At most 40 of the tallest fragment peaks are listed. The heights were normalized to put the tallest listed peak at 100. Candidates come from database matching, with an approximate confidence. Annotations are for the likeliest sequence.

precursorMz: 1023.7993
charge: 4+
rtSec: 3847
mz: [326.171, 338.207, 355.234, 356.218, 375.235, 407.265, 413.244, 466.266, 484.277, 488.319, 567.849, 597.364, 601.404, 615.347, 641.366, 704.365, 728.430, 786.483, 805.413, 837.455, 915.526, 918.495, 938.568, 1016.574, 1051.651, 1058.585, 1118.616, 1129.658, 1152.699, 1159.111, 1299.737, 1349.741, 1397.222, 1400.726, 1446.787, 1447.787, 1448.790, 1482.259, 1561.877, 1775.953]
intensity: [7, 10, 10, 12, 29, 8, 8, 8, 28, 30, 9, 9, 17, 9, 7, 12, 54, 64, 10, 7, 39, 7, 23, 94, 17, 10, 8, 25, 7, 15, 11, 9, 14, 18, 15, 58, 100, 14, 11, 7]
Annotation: y3 375.24, y4 488.32, y5 601.40, y7 786.48, y8 915.53, y9 1016.57, y10 1129.66, y12 1349.74, y16 1775.95, y25^2+ 1397.22, b6 615.35, b7 728.43, b8^2+ 413.24, b9 938.57, b10 1051.65, b11 1152.70, b12 1299.74, b21^2+ 1159.11, b26^2+ 1400.73, b27^2+ 1482.26, b11-H2O^2+ 567.85, b12-H2O^2+ 641.37, int IPD 326.17, int QII 355.23
Putative IDs: {"KGSITQLPILTM(+15.99)PEDDITHPIPDLTGYITEGQIILSR": 0.99}
Elemental formula: C182H299N45O59S
Calculated monoisotopic mass: 4091.1500 Da
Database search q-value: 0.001
Source protein: V-type ATP synthase beta chain (atpB, I4BW72)
Residues: 296-332
Taxon: Acetomicrobium mobile
Specificity: one end was not made by the enzyme
Stretches of unproven order: K1-Q6, P13-I21, P22-T25, G31-Q32, L35-R37

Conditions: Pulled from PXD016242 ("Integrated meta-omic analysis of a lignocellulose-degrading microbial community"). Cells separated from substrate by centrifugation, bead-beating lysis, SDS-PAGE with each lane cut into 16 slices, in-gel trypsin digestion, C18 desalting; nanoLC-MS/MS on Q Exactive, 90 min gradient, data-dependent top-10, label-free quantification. The digestion used trypsin. Peptides were fragmented with HCD and the spectra were recorded on Q Exactive.